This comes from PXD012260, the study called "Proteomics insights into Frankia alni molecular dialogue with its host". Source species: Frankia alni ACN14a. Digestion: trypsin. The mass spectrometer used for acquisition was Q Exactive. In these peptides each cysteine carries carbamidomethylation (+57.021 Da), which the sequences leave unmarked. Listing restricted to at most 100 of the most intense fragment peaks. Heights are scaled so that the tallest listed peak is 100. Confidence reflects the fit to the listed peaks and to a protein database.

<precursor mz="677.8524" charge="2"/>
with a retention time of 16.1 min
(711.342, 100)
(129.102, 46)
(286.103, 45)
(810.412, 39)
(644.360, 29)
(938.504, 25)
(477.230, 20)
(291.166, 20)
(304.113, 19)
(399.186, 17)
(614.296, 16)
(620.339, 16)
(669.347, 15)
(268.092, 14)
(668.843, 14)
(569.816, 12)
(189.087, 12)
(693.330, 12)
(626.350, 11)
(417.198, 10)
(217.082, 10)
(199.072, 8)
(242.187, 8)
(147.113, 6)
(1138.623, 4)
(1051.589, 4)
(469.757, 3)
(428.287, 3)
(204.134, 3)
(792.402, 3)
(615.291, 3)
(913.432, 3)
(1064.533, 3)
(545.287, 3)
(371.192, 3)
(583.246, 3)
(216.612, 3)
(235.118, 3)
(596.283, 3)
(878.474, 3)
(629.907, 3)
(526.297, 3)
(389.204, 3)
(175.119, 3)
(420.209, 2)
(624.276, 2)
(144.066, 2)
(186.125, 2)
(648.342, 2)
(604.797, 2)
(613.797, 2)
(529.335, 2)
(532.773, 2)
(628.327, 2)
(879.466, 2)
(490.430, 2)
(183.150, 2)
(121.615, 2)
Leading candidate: DTSLKVPHGESGK, 99%
PTMs: none
Formula: C57H95N17O21
Calculated mass: 1353.6888 Da
Matched intensity: 91%
Backbone bonds with an ion: 12 of 12
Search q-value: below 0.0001
Species: Frankia alni
Neutral mass: 1353.690 Da
Residues the ladder does not order: none
Fragment assignments: {"y1-H2O": 129.102, "y1": 147.113, "y2-H2O": 186.125, "a2": 189.087, "b2-H2O": 199.072, "y2": 204.134, "b2": 217.082, "int PH": 235.118, "int LK": 242.187, "b3-H2O": 286.103, "y3": 291.166, "b3": 304.113, "a4": 389.204, "b4-H2O": 399.186, "b4": 417.198, "y4": 420.209, "int SLKV": 428.287, "y9²⁺": 469.757, "y5": 477.230, "y10²⁺": 526.297, "b10²⁺": 532.773, "b5": 545.287, "y11²⁺": 569.816, "y6-H2O": 596.283, "b12²⁺": 604.797, "y6": 614.296, "y12²⁺": 620.339, "b6-H2O": 626.350, "b6": 644.360, "parent-H2O²⁺": 668.843, "parent-H2O²⁺+i": 669.347, "y7-H2O": 693.330, "y7": 711.342, "y8-H2O": 792.402, "y8": 810.412, "b8": 878.474, "y9": 938.504, "y10": 1051.589, "b10": 1064.533, "y11": 1138.623}